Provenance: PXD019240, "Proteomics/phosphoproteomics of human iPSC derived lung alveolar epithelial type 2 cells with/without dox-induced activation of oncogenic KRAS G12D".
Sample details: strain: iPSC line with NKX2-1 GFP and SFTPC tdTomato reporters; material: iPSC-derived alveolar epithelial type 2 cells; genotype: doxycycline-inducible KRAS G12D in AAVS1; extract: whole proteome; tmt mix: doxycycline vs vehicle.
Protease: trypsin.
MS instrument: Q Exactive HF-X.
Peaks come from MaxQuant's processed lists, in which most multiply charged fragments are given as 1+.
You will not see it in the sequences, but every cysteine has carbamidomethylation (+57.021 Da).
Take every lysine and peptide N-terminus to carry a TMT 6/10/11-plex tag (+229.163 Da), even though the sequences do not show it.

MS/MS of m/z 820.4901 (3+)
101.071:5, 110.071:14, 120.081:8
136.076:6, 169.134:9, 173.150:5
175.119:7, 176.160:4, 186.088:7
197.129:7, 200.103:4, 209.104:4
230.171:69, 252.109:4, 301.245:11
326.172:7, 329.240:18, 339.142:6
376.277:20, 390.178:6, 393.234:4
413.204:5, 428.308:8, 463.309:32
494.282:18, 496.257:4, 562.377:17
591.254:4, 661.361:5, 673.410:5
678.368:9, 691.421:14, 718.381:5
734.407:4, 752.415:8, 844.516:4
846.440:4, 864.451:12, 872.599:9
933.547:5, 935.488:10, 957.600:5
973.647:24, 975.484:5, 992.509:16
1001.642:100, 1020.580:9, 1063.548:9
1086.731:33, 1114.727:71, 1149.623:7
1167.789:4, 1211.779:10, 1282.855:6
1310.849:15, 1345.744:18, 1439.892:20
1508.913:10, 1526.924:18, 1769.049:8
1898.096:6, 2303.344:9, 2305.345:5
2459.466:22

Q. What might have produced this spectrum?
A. VVSKEIPVESIEEVSK, probability 99%

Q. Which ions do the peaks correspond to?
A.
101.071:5 unknown, 110.071:14 unknown, 120.081:8 unknown
136.076:6 unknown, 169.134:9 internal-PV-CO, 173.150:5 unknown
175.119:7 unknown, 176.160:4 unknown, 186.088:7 unknown
197.129:7 internal-PV, 200.103:4 unknown, 209.104:4 unknown
230.171:69 tag ion, 252.109:4 unknown, 301.245:11 a1
326.172:7 internal-PVE, 329.240:18 b1, 339.142:6 unknown
376.277:20 y1, 390.178:6 unknown, 393.234:4 unknown
413.204:5 internal-PVES, 428.308:8 b2, 463.309:32 y2
494.282:18 unknown, 496.257:4 unknown, 562.377:17 y3
591.254:4 unknown, 661.361:5 unknown, 673.410:5 y4-H2O
678.368:9 unknown, 691.421:14 y4, 718.381:5 unknown
734.407:4 unknown, 752.415:8 unknown, 844.516:4 unknown
846.440:4 unknown, 864.451:12 unknown, 872.599:9 b4
933.547:5 y6, 935.488:10 unknown, 957.600:5 unknown
973.647:24 a5, 975.484:5 unknown, 992.509:16 unknown
1001.642:100 b5, 1020.580:9 y7, 1063.548:9 unknown
1086.731:33 a6, 1114.727:71 b6, 1149.623:7 y8
1167.789:4 unknown, 1211.779:10 b7, 1282.855:6 a8
1310.849:15 b8, 1345.744:18 y10, 1439.892:20 b9
1508.913:10 b10-H2O, 1526.924:18 b10, 1769.049:8 b12
1898.096:6 b13, 2303.344:9 unknown, 2305.345:5 unknown
2459.466:22 parent

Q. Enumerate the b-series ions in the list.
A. b1, b2, b4, b5, b6, b7, b8, b9, b10, b12 and b13.

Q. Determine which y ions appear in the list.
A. y1, y2, y3, y4, y6, y7, y8 and y10.

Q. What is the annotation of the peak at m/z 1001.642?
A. m/z 1001.642, ion b5, the first 5 residues (VVSKE), charge 1+.

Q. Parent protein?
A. Protein O-GlcNAcase (OGA, O60502), residues 254 to 269.